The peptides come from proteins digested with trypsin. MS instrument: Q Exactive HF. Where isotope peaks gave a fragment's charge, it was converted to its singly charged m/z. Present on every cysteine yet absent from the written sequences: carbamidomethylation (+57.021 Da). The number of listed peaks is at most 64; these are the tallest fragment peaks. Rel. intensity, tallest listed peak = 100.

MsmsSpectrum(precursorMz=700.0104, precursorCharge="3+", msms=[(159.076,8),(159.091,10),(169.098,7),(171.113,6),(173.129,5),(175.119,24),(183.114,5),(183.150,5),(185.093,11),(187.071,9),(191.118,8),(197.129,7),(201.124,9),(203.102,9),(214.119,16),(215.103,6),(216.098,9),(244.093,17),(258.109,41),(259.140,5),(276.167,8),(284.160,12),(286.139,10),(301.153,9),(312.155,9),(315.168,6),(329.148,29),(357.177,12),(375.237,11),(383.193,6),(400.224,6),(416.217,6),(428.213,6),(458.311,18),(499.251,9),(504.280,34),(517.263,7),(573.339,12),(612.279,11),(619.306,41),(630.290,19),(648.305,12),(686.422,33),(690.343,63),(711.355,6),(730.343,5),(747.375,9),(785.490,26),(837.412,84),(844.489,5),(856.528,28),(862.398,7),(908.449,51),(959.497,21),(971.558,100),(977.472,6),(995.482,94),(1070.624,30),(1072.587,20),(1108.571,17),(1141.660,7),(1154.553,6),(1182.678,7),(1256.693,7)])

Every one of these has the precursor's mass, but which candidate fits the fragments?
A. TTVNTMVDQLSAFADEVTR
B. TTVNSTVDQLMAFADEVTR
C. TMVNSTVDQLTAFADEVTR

A = TTVNTMVDQLSAFADEVTR.

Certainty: fairly high, 95%
Peak annotations:
159.076 internal SA
173.129 internal TV-CO
175.119 y1
183.114 internal TV-H2O
185.093 b2-H2O
187.071 internal AD
201.124 internal TV
203.102 b2
214.119 internal VN
215.103 internal VD
216.098 internal NT
244.093 internal DQ
259.140 y2-NH3
276.167 y2
284.160 b3-H2O
301.153 y5-H2O²⁺
315.168 internal TVN
357.177 internal DQL
375.237 y3
416.217 b4
499.251 b5-H2O
504.280 y4
517.263 b5
619.306 y5
630.290 b6-H2O
648.305 b6
690.343 y6
730.343 b7-NH3
747.375 b7
837.412 y7
862.398 b8
908.449 y8
977.472 y9-H2O
995.482 y9
1108.571 y10